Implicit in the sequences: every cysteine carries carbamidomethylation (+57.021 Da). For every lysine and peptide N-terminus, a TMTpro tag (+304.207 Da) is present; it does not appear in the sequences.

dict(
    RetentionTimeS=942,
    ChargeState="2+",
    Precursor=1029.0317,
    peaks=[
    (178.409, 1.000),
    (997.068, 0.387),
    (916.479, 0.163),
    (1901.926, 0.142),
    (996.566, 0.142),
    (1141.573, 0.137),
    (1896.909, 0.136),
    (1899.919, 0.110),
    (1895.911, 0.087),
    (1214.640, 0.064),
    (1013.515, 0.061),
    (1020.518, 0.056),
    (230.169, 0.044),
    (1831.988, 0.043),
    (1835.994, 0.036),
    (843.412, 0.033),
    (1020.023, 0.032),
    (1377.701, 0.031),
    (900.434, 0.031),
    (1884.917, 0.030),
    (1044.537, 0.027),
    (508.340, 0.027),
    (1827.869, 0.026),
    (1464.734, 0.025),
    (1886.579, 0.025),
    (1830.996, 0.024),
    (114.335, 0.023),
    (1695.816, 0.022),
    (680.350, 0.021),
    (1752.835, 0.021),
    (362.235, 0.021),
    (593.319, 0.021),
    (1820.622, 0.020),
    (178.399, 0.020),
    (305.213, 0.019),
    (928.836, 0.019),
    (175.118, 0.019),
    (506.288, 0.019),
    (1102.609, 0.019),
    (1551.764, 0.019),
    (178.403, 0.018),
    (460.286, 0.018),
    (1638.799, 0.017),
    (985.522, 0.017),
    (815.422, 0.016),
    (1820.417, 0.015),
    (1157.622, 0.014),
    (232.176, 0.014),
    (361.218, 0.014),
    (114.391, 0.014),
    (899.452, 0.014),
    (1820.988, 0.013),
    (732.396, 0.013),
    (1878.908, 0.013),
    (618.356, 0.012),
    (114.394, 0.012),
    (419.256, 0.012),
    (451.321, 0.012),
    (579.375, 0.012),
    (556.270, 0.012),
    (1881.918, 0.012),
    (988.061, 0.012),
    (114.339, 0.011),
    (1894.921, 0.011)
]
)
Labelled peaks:
- 916.479: y9
- 1141.573: b9
- 1214.640: y12
- 1013.515: b8
- 1020.518: precursor-NH3^2
- 843.412: b6
- 1020.023: precursor-H2O^2
- 1377.701: y13
- 900.434: b7
- 1044.537: y10
- 1464.734: y14
- 1695.816: y17
- 680.350: b5
- 362.235: b1
- 593.319: b4
- 305.213: cleaved tag
- 175.118: y1
- 506.288: b3
- 1551.764: y15
- 460.286: y4
- 1638.799: y16
- 985.522: a8
- 815.422: a6
- 1157.622: y11
- 361.218: y3
- 899.452: y9-NH3
- 732.396: y7
- 618.356: y6
- 419.256: b2
- 556.270: int. PSNSAV
Top hit: GGSSSYGLQPSNSAVVSR (secure, 99%)
Modifications: only the fixed ones
Formula: C80[13C]7H142N24[15N]2O31
Theoretical neutral mass: 2056.0510 Da
Intensity explained: 28%
Bond coverage: 14 of 17
Observed mass: 2056.049 Da
Residues the ladder does not order: P10-S11, S13-A14, V16-S17

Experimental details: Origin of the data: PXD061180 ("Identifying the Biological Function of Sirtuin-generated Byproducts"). The material is from Homo sapiens. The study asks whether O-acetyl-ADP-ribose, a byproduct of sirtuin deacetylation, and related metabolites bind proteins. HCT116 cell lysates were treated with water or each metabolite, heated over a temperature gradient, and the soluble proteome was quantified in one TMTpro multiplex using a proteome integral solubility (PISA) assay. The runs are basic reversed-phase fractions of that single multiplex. Conditions of this sample: strain: HCT116; material: cell lysate; extract: soluble fraction after 48-58 °C heat gradient; multiplexed treatments: water control, O-acetyl-ADP-ribose, ADP-ribose, nicotinamide, NAD, AMP (1 mM each). The protein sample was treated with trypsin for digestion. The peptide ions were fragmented by HCD; the mass spectrometer was Orbitrap Fusion Lumos.